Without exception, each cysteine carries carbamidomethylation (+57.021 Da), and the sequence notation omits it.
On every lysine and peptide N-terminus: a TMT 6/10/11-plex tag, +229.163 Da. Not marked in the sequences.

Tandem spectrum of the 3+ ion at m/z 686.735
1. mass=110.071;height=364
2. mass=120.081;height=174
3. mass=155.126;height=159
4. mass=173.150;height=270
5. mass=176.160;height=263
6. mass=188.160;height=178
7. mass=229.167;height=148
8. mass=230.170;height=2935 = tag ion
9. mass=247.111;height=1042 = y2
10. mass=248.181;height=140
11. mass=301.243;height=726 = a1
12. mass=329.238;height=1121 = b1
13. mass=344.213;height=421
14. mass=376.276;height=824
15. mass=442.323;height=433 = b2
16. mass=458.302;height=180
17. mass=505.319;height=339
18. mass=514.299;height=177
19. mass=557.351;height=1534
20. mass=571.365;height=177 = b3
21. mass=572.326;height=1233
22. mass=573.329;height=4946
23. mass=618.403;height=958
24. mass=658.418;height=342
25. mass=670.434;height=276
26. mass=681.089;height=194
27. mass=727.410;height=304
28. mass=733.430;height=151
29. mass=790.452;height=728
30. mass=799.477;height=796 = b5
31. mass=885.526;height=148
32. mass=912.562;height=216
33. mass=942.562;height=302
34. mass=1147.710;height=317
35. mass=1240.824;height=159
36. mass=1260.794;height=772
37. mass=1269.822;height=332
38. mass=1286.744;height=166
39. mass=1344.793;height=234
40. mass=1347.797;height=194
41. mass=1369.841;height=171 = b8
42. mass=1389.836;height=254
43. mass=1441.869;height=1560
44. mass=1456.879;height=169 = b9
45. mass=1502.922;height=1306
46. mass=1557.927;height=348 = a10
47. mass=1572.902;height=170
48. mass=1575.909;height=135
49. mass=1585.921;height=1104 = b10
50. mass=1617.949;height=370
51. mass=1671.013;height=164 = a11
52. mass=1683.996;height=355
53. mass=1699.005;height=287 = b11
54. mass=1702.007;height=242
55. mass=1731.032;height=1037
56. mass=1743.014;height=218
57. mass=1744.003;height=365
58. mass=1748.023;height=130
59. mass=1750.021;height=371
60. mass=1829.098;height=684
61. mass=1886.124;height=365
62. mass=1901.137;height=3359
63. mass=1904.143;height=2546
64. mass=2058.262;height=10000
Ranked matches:
1. VLELDNVKSEIIPM (90%)
Elemental formula: C87[13C]8H162N18[15N]2O27S
Explained intensity: 19%
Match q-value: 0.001
Protein: Serine/threonine-protein phosphatase 2A 65 kDa regulatory subunit A alpha isoform (PPP2R1A, P30153)
Organism: Homo sapiens
Termini: one end was not made by the enzyme
Order not shown by the fragments: L4-D5, N6-K8, P13-M14

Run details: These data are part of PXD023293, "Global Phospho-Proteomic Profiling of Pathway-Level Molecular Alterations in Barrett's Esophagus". Material from Homo sapiens was analysed. The sample: material: esophageal biopsy; multiplexed: Barrett's esophagus, paired adjacent normal and non-Barrett's control biopsies. Peptides were generated by digestion with trypsin. MS instrument: Q Exactive HF-X. Multiply charged fragments may be listed at their singly charged m/z, since the data were charge-deconvoluted.